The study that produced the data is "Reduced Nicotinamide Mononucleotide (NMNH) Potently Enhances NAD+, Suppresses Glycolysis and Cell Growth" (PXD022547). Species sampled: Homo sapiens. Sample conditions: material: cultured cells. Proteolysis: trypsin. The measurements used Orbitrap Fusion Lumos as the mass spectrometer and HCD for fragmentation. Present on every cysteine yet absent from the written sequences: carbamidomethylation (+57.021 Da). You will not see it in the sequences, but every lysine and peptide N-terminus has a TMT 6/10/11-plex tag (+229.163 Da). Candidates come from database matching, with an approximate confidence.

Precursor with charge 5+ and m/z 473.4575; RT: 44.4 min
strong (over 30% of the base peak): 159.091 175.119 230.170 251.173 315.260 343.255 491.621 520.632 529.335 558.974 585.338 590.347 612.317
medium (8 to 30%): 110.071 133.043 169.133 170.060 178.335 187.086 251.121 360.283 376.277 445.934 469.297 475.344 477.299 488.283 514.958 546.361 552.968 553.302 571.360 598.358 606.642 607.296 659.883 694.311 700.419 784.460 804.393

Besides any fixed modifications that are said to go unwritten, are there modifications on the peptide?
Yep: deamidation on N4.

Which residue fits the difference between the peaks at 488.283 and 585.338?
The spacing comes out at 97.055. That corresponds to proline (P), residue mass 97.053.

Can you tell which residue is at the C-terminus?
R, arginine.

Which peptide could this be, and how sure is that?
1) LWCN(deam)SHRPELVRPALER	secure

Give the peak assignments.
175.119 → y1
488.283 → y4
585.338 → y5
477.299 → y8^2
590.347 → y10^2
445.934 → y11^3
491.621 → y12^3
520.632 → y13^3
558.974 → y14^3
612.317 → y15^3
343.255 → b1
529.335 → b2
804.393 → b4
659.883 → y11-NH3^2
315.260 → a1
110.071 → immonium H
133.043 → immonium C(cam)
159.091 → immonium W
230.170 → whole tag